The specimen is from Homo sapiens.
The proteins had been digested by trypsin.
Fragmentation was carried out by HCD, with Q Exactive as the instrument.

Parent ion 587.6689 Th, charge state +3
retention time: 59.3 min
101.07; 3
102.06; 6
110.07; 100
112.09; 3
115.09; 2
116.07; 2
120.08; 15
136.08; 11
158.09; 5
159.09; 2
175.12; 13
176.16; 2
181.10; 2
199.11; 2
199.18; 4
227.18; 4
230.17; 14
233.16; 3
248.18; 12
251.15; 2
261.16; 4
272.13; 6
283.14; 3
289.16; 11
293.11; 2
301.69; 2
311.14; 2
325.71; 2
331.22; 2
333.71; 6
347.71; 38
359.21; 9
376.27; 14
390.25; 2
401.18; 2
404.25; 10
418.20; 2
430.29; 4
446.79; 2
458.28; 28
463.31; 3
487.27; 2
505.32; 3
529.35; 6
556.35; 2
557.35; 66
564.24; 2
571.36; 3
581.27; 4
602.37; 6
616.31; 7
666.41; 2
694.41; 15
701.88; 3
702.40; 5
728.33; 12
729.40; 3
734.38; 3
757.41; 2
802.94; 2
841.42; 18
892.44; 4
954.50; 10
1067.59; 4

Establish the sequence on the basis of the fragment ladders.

The neutral mass of the precursor (m/z 587.6689, 3+) is 1759.985 Da.

The y series is read from the C-terminus and starts from water plus a proton (19.018):
y1 175.12: +156.10 = R
y2 289.16: +114.04 = N
y3 418.20: +129.04 = E
y4 581.27: +163.07 = Y
y5 728.33: +147.06 = F
y6 841.42: +113.09 = L/I
y7 954.50: +113.08 = L/I
y8 1067.59: +113.09 = L/I
The last y ion falls 693.40 short of MH+, which corresponds to an unassigned stretch

b series | from N-terminus | start H+ (1.007):
b1 359.21: +358.20 = E with the terminal +229.16
b2 458.28: +99.07 = V
b3 557.35: +99.07 = V
b4 694.41: +137.06 = H

The matched peptide is (+229.16)-EVVHLILFYENR, calculated mass 1759.982 Da. The mass differences alone cannot distinguish L from I.

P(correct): 0.99
Peak annotations: 102.06 [immonium E] | 110.07 [immonium H] | 112.09 [immonium R-NH3] | 120.08 [immonium F] | 136.08 [immonium Y] | 158.09 [y1-NH3] | 175.12 [y1] | 199.18 [int LI-CO] | 227.18 [int LI] | 230.17 [tag ion] | 233.16 [int LF-CO] | 251.15 [int HL] | 261.16 [int LF] | 272.13 [y2-NH3] | 283.14 [int FY-CO] | 289.16 [y2] | 293.11 [int YE] | 311.14 [int FY] | 331.22 [a1] | 347.71 [b4++] | 359.21 [b1] | 401.18 [y3-NH3] | 404.25 [b5++] | 418.20 [y3] | 430.29 [a2] | 458.28 [b2] | 529.35 [a3] | 557.35 [b3] | 564.24 [y4-NH3] | 581.27 [y4] | 666.41 [a4] | 694.41 [b4] | 728.33 [y5] | 841.42 [y6] | 954.50 [y7] | 1067.59 [y8]